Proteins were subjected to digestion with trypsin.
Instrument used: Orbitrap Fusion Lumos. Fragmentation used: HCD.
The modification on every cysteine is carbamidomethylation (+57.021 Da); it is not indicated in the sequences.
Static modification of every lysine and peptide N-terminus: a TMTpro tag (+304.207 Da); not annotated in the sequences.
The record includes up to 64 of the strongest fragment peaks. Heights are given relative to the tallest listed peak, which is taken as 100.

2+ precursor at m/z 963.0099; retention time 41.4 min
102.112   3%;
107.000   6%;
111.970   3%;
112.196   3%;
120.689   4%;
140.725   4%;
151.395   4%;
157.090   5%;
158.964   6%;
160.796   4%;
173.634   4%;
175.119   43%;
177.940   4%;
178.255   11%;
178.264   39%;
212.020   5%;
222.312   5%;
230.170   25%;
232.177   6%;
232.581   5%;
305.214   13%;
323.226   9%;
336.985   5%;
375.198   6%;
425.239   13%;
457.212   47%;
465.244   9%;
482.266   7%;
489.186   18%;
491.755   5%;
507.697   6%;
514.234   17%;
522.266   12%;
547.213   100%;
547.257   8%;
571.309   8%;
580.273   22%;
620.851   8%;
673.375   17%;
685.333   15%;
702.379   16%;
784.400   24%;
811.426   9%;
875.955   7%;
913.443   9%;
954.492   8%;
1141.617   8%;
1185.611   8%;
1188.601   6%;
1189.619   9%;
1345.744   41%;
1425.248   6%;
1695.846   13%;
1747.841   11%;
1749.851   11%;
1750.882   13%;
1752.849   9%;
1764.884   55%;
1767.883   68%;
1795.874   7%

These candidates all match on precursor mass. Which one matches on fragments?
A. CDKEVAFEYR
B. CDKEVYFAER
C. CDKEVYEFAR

The answer is CDKEVYFAER, option B. Per candidate, the matched b and y ions number 12 for A, 16 for B and 14 for C.

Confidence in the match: 99%
What each peak is: y1 at 175.119 | y8 at 1345.744 | y6 at 784.400 | b2 at 580.273 | y8^2 at 673.375 | b6^2 at 702.379 | y5 at 685.333 | b9 at 1750.882 | whole tag at 305.214 | y4 at 522.266 | y7 at 913.443 | b1 at 465.244 | b8^2 at 811.426 | precursor-17^2 at 954.492 | b5^2 at 620.851 | b4 at 1141.617 | b9^2 at 875.955 | y3 at 375.198